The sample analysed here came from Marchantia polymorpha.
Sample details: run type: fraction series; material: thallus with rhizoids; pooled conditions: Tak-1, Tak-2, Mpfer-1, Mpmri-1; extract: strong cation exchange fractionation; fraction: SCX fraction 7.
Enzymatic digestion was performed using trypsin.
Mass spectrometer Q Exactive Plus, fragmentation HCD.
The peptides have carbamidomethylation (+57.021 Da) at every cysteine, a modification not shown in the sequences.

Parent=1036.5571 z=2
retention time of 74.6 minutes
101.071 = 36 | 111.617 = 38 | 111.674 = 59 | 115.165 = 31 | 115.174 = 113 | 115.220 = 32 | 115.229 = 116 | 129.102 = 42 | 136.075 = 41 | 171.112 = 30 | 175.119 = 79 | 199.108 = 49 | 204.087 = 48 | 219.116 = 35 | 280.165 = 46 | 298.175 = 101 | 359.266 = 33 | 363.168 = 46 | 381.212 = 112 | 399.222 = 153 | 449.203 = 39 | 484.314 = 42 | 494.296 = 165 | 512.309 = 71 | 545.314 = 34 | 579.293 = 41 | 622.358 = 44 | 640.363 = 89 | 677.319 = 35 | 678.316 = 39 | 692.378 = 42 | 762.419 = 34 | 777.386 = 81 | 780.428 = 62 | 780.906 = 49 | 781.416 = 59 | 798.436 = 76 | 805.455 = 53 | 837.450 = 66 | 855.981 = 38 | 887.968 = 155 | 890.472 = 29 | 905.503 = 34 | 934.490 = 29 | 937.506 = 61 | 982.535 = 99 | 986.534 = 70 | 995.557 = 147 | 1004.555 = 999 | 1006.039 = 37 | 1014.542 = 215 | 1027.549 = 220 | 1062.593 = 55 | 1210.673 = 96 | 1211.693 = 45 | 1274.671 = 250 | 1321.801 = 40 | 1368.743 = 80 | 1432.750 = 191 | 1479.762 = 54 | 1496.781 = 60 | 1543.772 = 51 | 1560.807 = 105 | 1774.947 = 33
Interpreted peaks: 175.12 is y1; 579.29 is y5; 692.38 is y6; 805.46 is y7; 1062.59 is y9; 1274.67 is y11; 1432.75 is y13; 1560.81 is y14; 780.91 is y14++; 837.45 is y15++; 1774.95 is y16; 887.97 is y16++; 937.51 is y17++; 199.11 is b2; 298.18 is b3; 399.22 is b4; 512.31 is b5; 640.36 is b6; 798.44 is b8; 1210.67 is y11-CH4SO; 1368.74 is y13-CH4SO; 1543.77 is y14-NH3; 905.50 is y17-CH4SO++; 280.17 is b3-H2O; 381.21 is b4-H2O; 494.30 is b5-H2O; 622.36 is b6-H2O; 780.43 is b8-H2O; 781.42 is b8-NH3; 171.11 is a2; 484.31 is a5; 1004.56 is precursor-CH4SO++; 1027.55 is precursor-H2O++; 101.07 is Q immonium
Proposed sequence: TPVTIQGTPDKEIISM[+15.9949]VAR
Est. probability: 0.99
Next best: none
Mods: oxidation on M16 | Share of listed intensity explained: 68% | Backbone bonds with an ion: 11 of 18 | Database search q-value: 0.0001 | Protein's organism: Marchantia polymorpha | Observed mass: 2071.100 Da | Order taken from the database: T1-P2, G7-T8, P9-D10, K11-E12, S15-A18